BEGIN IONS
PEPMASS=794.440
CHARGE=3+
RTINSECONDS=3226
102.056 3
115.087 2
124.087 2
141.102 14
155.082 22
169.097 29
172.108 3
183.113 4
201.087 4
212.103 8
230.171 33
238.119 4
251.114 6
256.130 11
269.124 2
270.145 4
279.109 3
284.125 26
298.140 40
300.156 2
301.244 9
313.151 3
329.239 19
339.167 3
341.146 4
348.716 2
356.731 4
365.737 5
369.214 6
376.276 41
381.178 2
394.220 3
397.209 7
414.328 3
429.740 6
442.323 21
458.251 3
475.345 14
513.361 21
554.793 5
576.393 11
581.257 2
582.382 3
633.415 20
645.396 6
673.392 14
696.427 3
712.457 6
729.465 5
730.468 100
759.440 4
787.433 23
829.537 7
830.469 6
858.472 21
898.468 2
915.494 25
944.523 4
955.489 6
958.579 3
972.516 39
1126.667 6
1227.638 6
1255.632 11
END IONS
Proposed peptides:
1. (tmt)-VLAC(cam)NAGGPGEPAEVPGTVK(tmt): almost certain, 99%
Chemical formula: C98[13C]8H175N25[15N]2O32S
Calculated monoisotopic mass: 2380.2826 Da
Share of listed intensity explained: 90%
Species: Mus musculus
Residues whose order the peaks leave open: P9-E11, P12-A13
Assigned peaks: y1 376.276; y2 475.345; y3 576.393; y4 633.415; y5 730.468; y5^2 365.737; y6 829.537; y7 958.579; y9 1126.667; b1 329.239; b2 442.323; b3 513.361; b4 673.392; b5 787.433; b6 858.472; b7 915.494; b8 972.516; b11 1255.632; y5-H2O 712.457; y5-H2O^2 356.731; b7-NH3 898.468; b8-NH3 955.489; a1 301.244; a2 414.328; a4 645.396; a5 759.440; a8 944.523; a11 1227.638; int(PA-CO) 141.102; int(GP) 155.082; int(PA) 169.097; int(AE) 201.087; int(GGP) 212.103; int(PGT-H2O) 238.119; int(PGT) 256.130; int(GGPG) 269.124; int(PGE) 284.125; int(EPA) 298.140; int(AEV) 300.156; int(GPGE) 341.146; int(PGEP) 381.178; int(PAEV) 397.209; int(PGEPAE) 581.257; E immonium 102.056; whole tag 230.171

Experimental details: Taxon: Mus musculus. Recorded for this sample: material: skeletal muscle. Proteins were cut into peptides with trypsin. What were the spectra measured on? Q Exactive HF.